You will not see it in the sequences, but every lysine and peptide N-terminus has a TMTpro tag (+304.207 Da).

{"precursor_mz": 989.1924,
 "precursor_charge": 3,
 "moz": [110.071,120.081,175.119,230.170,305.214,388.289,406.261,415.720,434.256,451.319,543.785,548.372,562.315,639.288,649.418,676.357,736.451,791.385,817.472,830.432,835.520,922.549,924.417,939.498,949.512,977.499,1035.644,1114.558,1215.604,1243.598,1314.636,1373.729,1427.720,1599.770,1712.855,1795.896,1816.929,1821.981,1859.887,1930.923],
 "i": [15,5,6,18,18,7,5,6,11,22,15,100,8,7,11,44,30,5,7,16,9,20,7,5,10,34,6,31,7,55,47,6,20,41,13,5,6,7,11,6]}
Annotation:
ion	m/z
H immonium	110.071
F immonium	120.081
whole tag	305.214
a1	406.261
b1	434.256
y1	451.319
y2	548.372
b3	562.315
int PGFHEA	639.288
y3	649.418
b4	676.357
y4	736.451
b13-H2O^2+	791.385
b6	830.432
y5	835.520
y6	922.549
b7	977.499
y7	1035.644
b8	1114.558
a9	1215.604
b9	1243.598
b10	1314.636
b11	1427.720
b13	1599.770
b14	1712.855
b15-CH4SO	1795.896
b15	1859.887
b16	1930.923
Peptide call: EGANPGFHEAIGDIM[Oxidation]ALSVSTPK 99%
Theoretical neutral mass: 2964.5512 Da | Precursor mass error: +1.4 ppm | Backbone bonds with an ion: 19 of 22 | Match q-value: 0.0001 | Protein: Angiotensin-converting enzyme (Ace, P09470) | Position in protein: 1013-1035 | Species: Mus musculus | Order taken from the database: G2-A3, P5-G6, G12-D13

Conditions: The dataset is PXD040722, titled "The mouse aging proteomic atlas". The sample analysed here came from Mus musculus. Conditions of this sample: strain: C57BL/6J; genotype: wild type; mixed in run: ages 6, 15, 24 and 30 months. Digestion of the proteins employed trypsin. What were the spectra measured on? Orbitrap Fusion Lumos.